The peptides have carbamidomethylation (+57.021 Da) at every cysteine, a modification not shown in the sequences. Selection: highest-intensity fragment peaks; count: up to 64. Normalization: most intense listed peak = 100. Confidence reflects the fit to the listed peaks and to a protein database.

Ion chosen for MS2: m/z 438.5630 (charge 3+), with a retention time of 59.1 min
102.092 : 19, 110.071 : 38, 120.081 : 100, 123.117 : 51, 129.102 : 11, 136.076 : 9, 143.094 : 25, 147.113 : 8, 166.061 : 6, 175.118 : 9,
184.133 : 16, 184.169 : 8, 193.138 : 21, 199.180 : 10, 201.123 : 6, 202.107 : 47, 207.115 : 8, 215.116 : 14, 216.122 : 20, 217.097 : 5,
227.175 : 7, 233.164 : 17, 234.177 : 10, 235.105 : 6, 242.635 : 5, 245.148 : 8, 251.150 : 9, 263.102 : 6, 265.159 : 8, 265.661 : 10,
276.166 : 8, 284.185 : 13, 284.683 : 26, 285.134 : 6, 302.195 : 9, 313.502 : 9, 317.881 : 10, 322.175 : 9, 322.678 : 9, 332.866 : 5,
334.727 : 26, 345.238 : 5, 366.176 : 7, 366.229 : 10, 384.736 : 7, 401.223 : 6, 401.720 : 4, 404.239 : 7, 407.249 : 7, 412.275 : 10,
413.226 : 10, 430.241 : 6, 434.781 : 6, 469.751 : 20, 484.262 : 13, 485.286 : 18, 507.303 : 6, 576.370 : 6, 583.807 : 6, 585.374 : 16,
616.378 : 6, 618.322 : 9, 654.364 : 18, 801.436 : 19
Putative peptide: FDIHFGIAHTR
Est. probability: 0.99
Chemical formula: C61H88N18O15
Calculated mass: 1312.6677 Da
Mass error: -0.4 ppm
Matched intensity: 33%
Bonds covered: 9 of 10
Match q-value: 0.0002
Order taken from the database: G6-I7
Fragment matches:
110.071,Imm-H
120.081,Imm-F
175.118,y1
207.115,y3++
235.105,a2
242.635,y4++
263.102,b2
276.166,y2
313.502,y8+++
366.176,internal DIH
401.223,y7++
413.226,y3
469.751,y8++
484.262,y4
583.807,y10++
654.364,y6
801.436,y7

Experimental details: The proteins underwent trypsin digestion. Recorded with HCD fragmentation (instrument: Q Exactive HF-X).